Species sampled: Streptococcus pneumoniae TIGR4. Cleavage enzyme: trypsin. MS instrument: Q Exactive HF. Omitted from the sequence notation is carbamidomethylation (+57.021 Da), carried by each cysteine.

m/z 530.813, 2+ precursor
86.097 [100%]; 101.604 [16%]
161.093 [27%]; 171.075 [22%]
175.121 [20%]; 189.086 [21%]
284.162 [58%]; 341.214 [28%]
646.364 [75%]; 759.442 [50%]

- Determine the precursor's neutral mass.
  1059.611 Da = 2 × (m/z − 1.00728).

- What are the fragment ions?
  m/z 175.121: y1+
m/z 646.364: y5+
m/z 759.442: y6+
m/z 189.086: b2+
m/z 171.075: b2-H2O+
m/z 284.162: b3-H2O+
m/z 161.093: a2+
m/z 86.097: immonium L/I

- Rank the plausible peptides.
  STLINLLMR (confidence 99%)